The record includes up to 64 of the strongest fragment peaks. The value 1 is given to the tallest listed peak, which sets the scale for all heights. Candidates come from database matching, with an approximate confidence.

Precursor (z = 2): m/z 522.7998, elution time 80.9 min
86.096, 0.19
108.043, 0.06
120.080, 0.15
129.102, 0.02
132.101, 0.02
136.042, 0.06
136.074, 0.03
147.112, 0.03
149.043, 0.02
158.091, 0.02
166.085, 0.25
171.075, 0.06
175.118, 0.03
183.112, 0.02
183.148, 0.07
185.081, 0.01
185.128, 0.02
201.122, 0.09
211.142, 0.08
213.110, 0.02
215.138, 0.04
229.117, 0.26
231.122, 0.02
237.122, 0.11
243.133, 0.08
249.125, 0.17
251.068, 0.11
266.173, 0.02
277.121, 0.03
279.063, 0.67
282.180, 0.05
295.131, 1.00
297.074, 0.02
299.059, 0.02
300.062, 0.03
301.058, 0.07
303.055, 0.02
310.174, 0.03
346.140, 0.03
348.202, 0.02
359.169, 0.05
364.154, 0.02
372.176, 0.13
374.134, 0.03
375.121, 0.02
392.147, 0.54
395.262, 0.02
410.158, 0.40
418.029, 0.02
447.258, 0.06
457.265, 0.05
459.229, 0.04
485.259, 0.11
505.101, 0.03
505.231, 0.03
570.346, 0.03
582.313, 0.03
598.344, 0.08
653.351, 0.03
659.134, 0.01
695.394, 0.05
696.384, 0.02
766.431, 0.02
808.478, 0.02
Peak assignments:
166.085: y1 +F
237.122: y2 +A
447.258: y4 +PL
243.133: b2 +LE
372.176: b3 +E
485.259: b4 +I
598.344: b5 +I
695.394: b6 +P
808.478: b7 +L
215.138: a2
457.265: a4
570.346: a5
282.180: internal PLA
395.262: internal IPLA
86.096: Imm-L/I
120.080: Imm-F
Leading candidate: LEEIIPLAF (very strong, 99%)
Modifications: none; Elemental formula: C51H81N9O14; Monoisotopic mass: 1043.5903 Da; Matched intensity: 24%; Backbone bonds with an ion: 7 of 8; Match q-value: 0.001; Measured neutral mass: 1043.585 Da; Peptide ends: one end was not made by the enzyme; Stretches of unproven order: L1-E2

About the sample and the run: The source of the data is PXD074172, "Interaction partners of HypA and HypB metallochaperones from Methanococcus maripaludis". Taxon: Methanococcus maripaludis. Strep-tagged bait proteins purified on Strep-Tactin resin; bait-containing fractions combined and processed (some as gel bands); LC-MS/MS on Orbitrap Fusion Lumos. Experimental condition: material: Strep-Tactin affinity-purified protein complexes. Protein cleavage by trypsin. MS instrument: Orbitrap Fusion Lumos.